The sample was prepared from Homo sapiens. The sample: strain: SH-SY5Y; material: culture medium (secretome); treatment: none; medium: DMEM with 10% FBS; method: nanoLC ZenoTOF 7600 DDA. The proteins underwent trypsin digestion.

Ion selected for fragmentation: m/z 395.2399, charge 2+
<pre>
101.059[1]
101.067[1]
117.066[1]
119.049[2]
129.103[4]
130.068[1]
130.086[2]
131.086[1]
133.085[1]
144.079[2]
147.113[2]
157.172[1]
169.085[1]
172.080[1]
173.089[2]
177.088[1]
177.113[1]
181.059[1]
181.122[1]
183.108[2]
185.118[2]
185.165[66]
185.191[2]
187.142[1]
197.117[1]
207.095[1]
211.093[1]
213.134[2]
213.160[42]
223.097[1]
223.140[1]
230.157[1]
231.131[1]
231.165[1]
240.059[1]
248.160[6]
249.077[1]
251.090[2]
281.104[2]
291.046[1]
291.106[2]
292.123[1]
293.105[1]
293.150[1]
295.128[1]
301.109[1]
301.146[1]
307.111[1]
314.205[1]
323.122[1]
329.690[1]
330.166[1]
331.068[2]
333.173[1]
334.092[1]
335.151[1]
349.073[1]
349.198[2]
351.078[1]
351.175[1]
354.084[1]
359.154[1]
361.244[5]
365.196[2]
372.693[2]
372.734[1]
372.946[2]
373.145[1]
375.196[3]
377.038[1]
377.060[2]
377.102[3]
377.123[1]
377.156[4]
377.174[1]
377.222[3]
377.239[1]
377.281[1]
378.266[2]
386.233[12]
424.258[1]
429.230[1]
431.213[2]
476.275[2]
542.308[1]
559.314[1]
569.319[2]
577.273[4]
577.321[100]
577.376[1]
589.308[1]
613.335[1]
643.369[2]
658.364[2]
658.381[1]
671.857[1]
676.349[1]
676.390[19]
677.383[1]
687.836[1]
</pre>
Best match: LVTDLTK
How sure: confident
Alternatives: none in contention
Elemental formula: C35H64N8O12; Share of listed intensity explained: 69%; Bond coverage: 6 of 6; Neutral mass: 788.465 Da; Stretches of unproven order: none
Peak assignments: 129.103 is y(1)-H2O | 130.086 is y(1)-NH3 | 147.113 is y(1) | 185.165 is a(2) | 213.160 is b(2) | 231.131 is y(2)-NH3 | 248.160 is y(2) | 314.205 is b(3) | 329.690 is y(6)-H2O++ | 330.166 is TDL internal | 361.244 is y(3) | 386.233 is precursor-H2O++ | 429.230 is b(4) | 431.213 is TDLT internal | 476.275 is y(4) | 542.308 is b(5) | 559.314 is y(5)-H2O | 577.321 is y(5) | 643.369 is b(6) | 658.381 is y(6)-H2O | 676.390 is y(6)